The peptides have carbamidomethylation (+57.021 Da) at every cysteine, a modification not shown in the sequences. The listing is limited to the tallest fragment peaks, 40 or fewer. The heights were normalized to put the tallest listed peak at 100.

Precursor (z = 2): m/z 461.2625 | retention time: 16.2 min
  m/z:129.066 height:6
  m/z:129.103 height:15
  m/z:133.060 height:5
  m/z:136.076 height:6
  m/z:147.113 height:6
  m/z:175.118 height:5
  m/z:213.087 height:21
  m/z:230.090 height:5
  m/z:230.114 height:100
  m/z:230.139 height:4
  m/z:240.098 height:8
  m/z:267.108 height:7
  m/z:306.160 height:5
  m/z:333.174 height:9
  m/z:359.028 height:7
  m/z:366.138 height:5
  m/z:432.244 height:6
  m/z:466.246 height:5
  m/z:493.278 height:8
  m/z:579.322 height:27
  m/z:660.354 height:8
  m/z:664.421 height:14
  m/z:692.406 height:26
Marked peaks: b2 230.11, y4 579.32, y5 692.41, b2-NH3 213.09, y1 175.12
Ranking: {"QTLKEFR": "80%"}
Observed mass: 920.510 Da

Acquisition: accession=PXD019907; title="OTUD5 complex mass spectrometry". Taxon: Homo sapiens. Enzyme used for proteolysis: trypsin. Mass spectrometer: Q Exactive HF. Fragmentation method: HCD.